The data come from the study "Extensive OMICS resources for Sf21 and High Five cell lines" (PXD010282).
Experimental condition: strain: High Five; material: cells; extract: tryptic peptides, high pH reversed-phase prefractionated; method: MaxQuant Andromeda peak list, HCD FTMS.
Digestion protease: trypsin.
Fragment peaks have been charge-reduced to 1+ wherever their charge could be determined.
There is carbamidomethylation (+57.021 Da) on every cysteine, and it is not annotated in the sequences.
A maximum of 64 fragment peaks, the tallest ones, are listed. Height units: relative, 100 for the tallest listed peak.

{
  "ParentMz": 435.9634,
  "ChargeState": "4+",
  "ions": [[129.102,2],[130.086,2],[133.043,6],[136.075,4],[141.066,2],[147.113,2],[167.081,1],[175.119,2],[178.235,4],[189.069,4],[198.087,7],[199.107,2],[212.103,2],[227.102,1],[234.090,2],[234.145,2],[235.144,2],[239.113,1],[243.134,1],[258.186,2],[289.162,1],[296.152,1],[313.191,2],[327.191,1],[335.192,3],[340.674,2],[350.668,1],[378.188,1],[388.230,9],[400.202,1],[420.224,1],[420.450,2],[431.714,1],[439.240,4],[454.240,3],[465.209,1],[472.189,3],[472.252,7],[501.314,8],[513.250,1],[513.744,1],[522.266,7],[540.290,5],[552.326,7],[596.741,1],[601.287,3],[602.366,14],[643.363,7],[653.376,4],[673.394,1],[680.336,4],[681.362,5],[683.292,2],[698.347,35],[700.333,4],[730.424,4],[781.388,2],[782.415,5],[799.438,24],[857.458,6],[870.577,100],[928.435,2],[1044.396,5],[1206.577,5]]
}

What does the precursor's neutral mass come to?
The calculation (m/z − 1.00728) × 4 returns 1739.824 Da.

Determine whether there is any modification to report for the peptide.
No reportable modification.

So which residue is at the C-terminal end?
Lysine, i.e. K.

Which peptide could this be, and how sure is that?
1) CTARPNLETPEHTSK: 99%

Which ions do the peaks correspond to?
129.102 = y1-H2O, 130.086 = y1-NH3, 133.043 = a1, 147.113 = y1, 234.090 = a2, 234.145 = y2, 335.192 = y3, 340.674 = y6-H2O++, 350.668 = b6++, 400.202 = y7++, 439.240 = int(ARPN), 454.240 = y4-H2O, 465.209 = int(TPEH), 472.252 = y4, 513.250 = b9-H2O++, 513.744 = b9-NH3++, 601.287 = y5, 680.336 = y6-H2O, 683.292 = b6-NH3, 698.347 = y6, 781.388 = y7-H2O, 928.435 = y8

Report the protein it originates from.
Protein PBDC1 (LOC113505832, A0A7E5WVB2, Trichoplusia ni), residues 146 to 160.

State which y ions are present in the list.
y1, y2, y3, y4, y5, y6, y7 and y8.

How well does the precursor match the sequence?
theoretical_mz=435.9638; error=-0.9 ppm.

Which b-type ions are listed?
b6.